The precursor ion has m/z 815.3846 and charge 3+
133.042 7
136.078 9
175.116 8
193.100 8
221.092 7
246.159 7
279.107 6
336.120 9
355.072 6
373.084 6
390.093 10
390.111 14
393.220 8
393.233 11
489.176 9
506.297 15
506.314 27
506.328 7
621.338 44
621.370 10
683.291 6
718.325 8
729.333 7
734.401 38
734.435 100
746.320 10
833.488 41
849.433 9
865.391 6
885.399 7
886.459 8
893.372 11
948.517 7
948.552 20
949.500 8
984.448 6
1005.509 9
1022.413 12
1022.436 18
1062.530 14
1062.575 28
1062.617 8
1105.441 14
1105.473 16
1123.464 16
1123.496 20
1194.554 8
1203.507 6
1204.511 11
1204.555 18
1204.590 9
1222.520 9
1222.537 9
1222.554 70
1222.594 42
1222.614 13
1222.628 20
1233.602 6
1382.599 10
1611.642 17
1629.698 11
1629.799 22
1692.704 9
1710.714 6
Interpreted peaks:
175.116 y(1) +R
246.159 y(2) +A
393.220 y(3) +F
506.314 y(4) +I
621.338 y(5) +D
833.488 y(7) +VL
948.517 y(8) +D
1062.575 y(9) +N
1222.594 y(10) +C(cam)
221.092 b(2) +GY
336.120 b(3) +D
746.320 b(7)
893.372 b(8) +F
1022.413 b(9) +E
1123.464 b(10) +T
1222.537 b(11) +V
1611.642 b(14) +C(cam)ND
1710.714 b(15) +V
1204.590 y(10)-H2O
1105.473 b(10)-H2O
1204.511 b(11)-H2O
1692.704 b(15)-H2O
193.100 a(2)
865.391 a(8)
390.111 internal-C(cam)ND
489.176 internal-VC(cam)ND
133.042 imm(C(cam))
136.078 imm(Y)
Peptide candidates:
1. GYDATTHFETVC(cam)NDVLDIFAR, probability 0.99
Molecular formula: C107H158N28O36S | Share of listed intensity explained: 42% | Backbone bonds with an ion: 16 of 20

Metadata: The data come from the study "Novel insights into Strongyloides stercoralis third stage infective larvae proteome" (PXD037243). The analysed material came from Strongyloides stercoralis. 10,000 iL3 lysed in RapiGest/TEAB with sonication; reduced (TCEP), alkylated (iodoacetamide), trypsin-digested, C18 cleanup. Micro-LC (Halo C18) and nano-LC (PepMap C18) with TripleTOF 5600+ DDA; searched with ProteinPilot/Mascot against S. stercoralis UniProt. The sample: material: infective third-stage larvae (iL3); time: 3 days agar plate culture; extract: RapiGest SF in TEAB lysate, tryptic digest. Proteolytic enzyme: trypsin. MS used: TripleTOF 5600.